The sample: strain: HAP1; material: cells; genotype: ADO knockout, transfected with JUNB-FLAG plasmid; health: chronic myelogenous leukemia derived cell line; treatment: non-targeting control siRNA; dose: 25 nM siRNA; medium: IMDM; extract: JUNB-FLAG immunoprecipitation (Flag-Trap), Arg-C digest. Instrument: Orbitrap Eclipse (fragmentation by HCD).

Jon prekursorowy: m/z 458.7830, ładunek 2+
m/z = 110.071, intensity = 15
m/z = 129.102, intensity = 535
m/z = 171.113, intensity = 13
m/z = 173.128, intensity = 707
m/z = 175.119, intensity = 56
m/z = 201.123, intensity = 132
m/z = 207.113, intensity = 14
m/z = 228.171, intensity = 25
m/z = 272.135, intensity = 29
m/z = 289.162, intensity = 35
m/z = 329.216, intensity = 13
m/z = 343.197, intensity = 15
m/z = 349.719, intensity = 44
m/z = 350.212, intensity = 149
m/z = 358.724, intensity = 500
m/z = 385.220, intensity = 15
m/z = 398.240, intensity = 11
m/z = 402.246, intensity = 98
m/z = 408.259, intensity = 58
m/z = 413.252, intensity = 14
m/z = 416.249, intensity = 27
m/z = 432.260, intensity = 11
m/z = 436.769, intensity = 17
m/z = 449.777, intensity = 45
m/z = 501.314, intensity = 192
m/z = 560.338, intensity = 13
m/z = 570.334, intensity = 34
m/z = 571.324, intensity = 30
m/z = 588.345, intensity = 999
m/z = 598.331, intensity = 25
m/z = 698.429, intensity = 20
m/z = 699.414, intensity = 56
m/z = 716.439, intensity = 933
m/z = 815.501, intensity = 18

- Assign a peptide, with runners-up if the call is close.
  TVKSVLNR
Match confidence: very strong

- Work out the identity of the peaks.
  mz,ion
175.119,y1
289.162,y2
402.246,y3
501.314,y4
588.345,y5
716.439,y6
358.724,y6²⁺
815.501,y7
408.259,y7²⁺
201.123,b2
329.216,b3
416.249,b4
272.135,y2-NH3
385.220,y3-NH3
570.334,y5-H2O
571.324,y5-NH3
698.429,y6-H2O
699.414,y6-NH3
349.719,y6-H2O²⁺
350.212,y6-NH3²⁺
398.240,b4-H2O
173.128,a2
449.777,parent-H2O²⁺
228.171,VK internal

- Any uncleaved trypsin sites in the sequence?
  The chain stayed uncut after K3, which makes 1.

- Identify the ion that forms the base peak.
  The signal at m/z 588.345 is annotated y5: the last 5 residues (SVLNR), charge 1+.

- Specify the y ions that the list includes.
  y1, y2, y3, y4, y5, y6 and y7.

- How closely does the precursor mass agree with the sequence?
  +1.4 ppm, based on a calculated m/z of 458.7824.